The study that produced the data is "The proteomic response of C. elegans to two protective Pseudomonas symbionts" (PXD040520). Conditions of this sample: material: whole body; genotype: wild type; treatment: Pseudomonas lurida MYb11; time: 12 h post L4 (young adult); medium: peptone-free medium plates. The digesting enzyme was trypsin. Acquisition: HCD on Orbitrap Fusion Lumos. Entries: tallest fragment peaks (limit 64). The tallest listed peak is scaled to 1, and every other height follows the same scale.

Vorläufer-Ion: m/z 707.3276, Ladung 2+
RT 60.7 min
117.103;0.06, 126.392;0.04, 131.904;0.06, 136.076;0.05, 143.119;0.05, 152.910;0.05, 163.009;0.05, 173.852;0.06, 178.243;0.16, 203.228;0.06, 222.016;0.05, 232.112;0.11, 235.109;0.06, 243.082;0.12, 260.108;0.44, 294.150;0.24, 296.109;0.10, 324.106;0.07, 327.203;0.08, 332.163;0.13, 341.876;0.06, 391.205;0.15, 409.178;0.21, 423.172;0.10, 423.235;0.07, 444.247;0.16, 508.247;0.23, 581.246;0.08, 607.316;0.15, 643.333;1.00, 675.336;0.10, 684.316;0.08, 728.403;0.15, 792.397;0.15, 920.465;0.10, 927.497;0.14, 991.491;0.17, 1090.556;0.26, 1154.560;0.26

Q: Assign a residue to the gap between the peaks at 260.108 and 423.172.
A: The step is 163.064; tyrosine (Y) has residue mass 163.063 and matches it.

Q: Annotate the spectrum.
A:
294.15 → y(2) +M(ox)K
409.18 → y(3) +D
508.25 → y(4) +V
607.32 → y(5) +V
792.40 → y(7) +NA
920.47 → y(8) +Q
991.49 → y(9) +A
1154.56 → y(10) +Y
260.11 → b(2) +VC(cam)
423.17 → b(3) +Y
444.25 → y(4)-CH4SO
728.40 → y(7)-CH4SO
927.50 → y(9)-CH4SO
1090.56 → y(10)-CH4SO
232.11 → a(2)
675.34 → precursor-CH4SO++
136.08 → Y immonium

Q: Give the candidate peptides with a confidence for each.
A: {"VC(cam)YAQNAVVDM(ox)K": "very strong"}

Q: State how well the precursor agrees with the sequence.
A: Theoretical m/z 707.3287; mass error -1.5 ppm.